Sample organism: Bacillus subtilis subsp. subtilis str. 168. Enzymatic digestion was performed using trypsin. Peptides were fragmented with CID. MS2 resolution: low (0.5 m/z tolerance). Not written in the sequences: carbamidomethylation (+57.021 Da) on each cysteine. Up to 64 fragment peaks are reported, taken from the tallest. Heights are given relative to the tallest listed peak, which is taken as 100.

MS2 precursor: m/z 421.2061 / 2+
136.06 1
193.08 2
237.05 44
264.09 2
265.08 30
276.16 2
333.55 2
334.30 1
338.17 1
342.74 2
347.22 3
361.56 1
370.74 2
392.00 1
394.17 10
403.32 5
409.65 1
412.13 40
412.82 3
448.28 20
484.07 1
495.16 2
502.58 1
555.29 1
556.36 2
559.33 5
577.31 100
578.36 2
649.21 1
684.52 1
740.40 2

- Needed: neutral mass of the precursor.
  Result 840.398 Da; calc: (m/z − 1.00728) × 2.

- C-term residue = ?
  That is arginine (R).

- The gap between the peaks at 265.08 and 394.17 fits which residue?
  Between the peaks lies a gap of 129.09, matching glutamate (E), for which the residue mass is 129.04.

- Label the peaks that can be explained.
  276.16 [y2] | 347.22 [y3] | 448.28 [y4] | 577.31 [y5] | 265.08 [b2] | 394.17 [b3] | 495.16 [b4] | 559.33 [y5-H2O] | 237.05 [a2] | 412.13 [p-H2O^2] | 578.36 [y5 iso1]

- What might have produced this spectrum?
  TYETATR
Estimated confidence: confident, 99%
Lower-ranked matches: -